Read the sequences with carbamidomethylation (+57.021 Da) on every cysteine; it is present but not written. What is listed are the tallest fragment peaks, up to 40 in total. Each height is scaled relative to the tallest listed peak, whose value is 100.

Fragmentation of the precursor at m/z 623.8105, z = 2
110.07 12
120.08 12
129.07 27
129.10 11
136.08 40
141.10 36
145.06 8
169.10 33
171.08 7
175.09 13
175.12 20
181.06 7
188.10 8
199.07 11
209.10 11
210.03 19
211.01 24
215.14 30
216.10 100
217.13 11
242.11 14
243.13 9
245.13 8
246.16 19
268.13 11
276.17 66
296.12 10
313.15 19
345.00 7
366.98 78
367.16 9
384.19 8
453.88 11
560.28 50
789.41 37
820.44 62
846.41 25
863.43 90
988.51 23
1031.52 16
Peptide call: TNPAPFGK[Carbamyl]DTR
Probability correct: 85%
Next best: something else (confidence 15%)
Mods: carbamylation on K8
Error: -3.0 ppm
Matched intensity: 39%
Observed mass: 1245.606 Da
Order not fixed by the main ion series: T1-N2, P5-D9
Explained peaks: imm. F = 120.08 | y1 = 175.12 | a2 = 188.10 | b2-NH3 = 199.07 | b2 = 216.10 | y2 = 276.17 | b3-NH3 = 296.12 | b3 = 313.15 | b4-NH3 = 367.16 | b4 = 384.19 | y7-NH3 = 846.41 | y7 = 863.43 | y9 = 1031.52

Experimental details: The origin of the sample is Synechococcus elongatus PCC 7942 = FACHB-805. Sample details: strain: PCC 7942; material: cells; genotype: sucrose export strain (CscB-SPS); extract: streptavidin-enriched biotinylated proteins; comparison: RpaA-APEX2 bait versus parent strain without fusion. For digestion, trypsin was used. Acquired on Q Exactive. Processing: isotope clusters collapsed and converted to charge 1; other peaks left as measured.